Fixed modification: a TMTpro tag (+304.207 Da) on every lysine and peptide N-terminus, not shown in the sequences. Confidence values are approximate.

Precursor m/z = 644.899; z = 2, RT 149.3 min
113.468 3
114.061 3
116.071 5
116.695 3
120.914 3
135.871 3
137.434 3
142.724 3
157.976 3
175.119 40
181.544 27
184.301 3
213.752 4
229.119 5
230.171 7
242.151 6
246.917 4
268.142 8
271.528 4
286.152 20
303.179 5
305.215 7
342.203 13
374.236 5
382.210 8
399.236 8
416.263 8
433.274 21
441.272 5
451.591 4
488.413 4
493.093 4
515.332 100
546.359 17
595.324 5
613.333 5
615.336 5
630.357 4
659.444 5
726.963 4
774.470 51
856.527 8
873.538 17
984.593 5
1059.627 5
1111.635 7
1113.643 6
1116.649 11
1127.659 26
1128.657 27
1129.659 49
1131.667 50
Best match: QLLDVLQR
Chance of being right: 99%
Modified residues: only the fixed ones | Explained intensity: 53% | Bonds covered: 7 of 7 | Organism: Mus musculus | Neutral mass: 1287.783 Da
Ion assignments: y4 = 515.332, b4 = 774.470, y1 = 175.119, b1 = 433.274, y2-NH3 = 286.152, b5 = 873.538, b2 = 546.359, int. LLD = 342.203, y7 = 856.527, y3 = 416.263, y3-NH3 = 399.236, tag ion = 305.215, int. LQ = 242.151, b3 = 659.444, int. LLDV = 441.272, y5-NH3 = 613.333, int. LD = 229.119, y2 = 303.179, y5 = 630.357

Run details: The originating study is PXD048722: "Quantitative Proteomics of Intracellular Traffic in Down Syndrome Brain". The material is from Mus musculus. Proteins were subjected to digestion with trypsin. Acquisition was done on Orbitrap Fusion.